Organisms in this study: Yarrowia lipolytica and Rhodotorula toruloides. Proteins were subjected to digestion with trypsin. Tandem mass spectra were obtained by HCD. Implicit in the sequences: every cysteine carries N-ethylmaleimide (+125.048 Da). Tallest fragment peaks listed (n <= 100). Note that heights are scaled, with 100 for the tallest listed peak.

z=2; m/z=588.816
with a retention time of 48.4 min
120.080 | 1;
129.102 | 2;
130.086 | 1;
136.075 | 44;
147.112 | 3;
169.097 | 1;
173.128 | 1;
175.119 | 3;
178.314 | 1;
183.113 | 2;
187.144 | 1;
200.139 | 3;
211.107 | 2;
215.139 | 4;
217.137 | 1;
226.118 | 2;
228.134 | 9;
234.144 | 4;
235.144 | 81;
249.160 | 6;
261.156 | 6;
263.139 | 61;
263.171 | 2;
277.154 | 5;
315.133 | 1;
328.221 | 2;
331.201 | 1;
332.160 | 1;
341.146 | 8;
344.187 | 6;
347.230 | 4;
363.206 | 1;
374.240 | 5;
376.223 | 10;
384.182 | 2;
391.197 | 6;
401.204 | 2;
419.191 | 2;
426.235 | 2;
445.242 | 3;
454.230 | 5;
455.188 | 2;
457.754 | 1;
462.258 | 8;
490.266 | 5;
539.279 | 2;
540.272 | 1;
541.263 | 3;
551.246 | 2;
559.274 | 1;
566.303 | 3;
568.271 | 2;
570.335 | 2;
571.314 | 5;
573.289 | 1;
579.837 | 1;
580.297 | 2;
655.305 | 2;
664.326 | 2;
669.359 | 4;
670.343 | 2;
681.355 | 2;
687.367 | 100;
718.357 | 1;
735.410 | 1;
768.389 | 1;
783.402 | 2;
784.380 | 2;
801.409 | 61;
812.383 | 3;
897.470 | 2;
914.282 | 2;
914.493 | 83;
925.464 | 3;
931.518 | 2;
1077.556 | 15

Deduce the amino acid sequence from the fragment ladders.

Since the precursor at m/z 588.816 has charge 2+, its neutral mass is 1175.617 Da.

Start at 19.018 (water plus a proton) and follow the y series from the C-terminus:
y1 147.112: +128.094 = K
y2 234.144: +87.032 = S
y3 347.230: +113.086 = L/I
y4 462.258: +115.028 = D
y6 687.367: +225.109 = perhaps P + Q (order unknown)
y7 801.409: +114.042 = N
y8 914.493: +113.084 = L/I
y9 1077.556: +163.063 = Y
What remains between the final y ion and the whole peptide (MH+)? 99.07 = V

Stepping through the b ions from the N-terminus, beginning from a proton (1.007):
b2 263.139: +262.132 = perhaps V + Y (order unknown)
b3 376.223: +113.084 = L/I
b4 490.266: +114.043 = N

That gives VYLN{225.109}DLSK; these steps do not settle the rest. L stands for leucine or isoleucine, which have the same mass.

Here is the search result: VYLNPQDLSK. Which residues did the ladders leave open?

- PQ: calculated 225.111, observed 225.109
Total: 1175.619 Da calculated, 1175.617 Da from the precursor.

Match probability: 99%
Interpreted peaks:
- 147.11: y(1)
- 234.14: y(2)
- 347.23: y(3)
- 462.26: y(4)
- 687.37: y(6)
- 344.19: y(6) 2+
- 801.41: y(7)
- 401.20: y(7) 2+
- 914.49: y(8)
- 457.75: y(8) 2+
- 1077.56: y(9)
- 539.28: y(9) 2+
- 263.14: b(2)
- 376.22: b(3)
- 490.27: b(4)
- 129.10: y(1)-H2O
- 130.09: y(1)-NH3
- 573.29: y(5)-NH3
- 669.36: y(6)-H2O
- 670.34: y(6)-NH3
- 783.40: y(7)-H2O
- 784.38: y(7)-NH3
- 897.47: y(8)-NH3
- 235.14: a(2)
- 580.30: precursor-NH3 2+
- 200.14: internal LN-CO
- 226.12: internal PQ
- 228.13: internal LN
- 249.16: internal YL-CO
- 277.15: internal YL
- 341.15: internal PQD
- 391.20: internal YLN
- 454.23: internal PQDL
- 455.19: internal NPQD
- 541.26: internal PQDLS
- 136.08: imm. Y